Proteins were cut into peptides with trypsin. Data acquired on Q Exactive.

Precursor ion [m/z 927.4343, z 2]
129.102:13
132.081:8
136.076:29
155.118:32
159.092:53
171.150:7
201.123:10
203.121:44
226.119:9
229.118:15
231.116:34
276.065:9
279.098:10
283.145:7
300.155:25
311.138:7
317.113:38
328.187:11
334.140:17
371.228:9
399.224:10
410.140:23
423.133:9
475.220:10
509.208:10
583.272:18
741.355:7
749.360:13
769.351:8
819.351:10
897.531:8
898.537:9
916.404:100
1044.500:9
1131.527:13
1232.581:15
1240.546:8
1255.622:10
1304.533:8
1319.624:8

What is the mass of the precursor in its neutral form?
Using (m/z − 1.00728) × 2, the mass is 1852.854 Da.

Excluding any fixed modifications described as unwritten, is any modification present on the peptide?
The answer is no.

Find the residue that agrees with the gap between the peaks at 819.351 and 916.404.
A difference of 97.053 is observed; it matches proline (P), residue mass 97.053.

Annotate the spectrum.
y2 +WE 334.140, y7 819.351, y8 +P 916.404, y9 +K 1044.500, y10 +S 1131.527, y11 +T 1232.581, b2 +VM 231.116, b4 +YD 509.208, a2 203.121, DL-CO internal 201.123, DL internal 229.118, YD internal 279.098, MYD internal 410.140, PPGTTE internal 583.272, Imm-Y 136.076, Imm-W 159.092

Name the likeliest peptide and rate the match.
VMYDLTSKPPGTTEWE
P(correct): 0.99

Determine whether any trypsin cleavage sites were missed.
Zero.

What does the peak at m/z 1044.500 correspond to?
The m/z 1044.500 peak is y9, meaning the last 9 residues (KPPGTTEWE), charge 1+.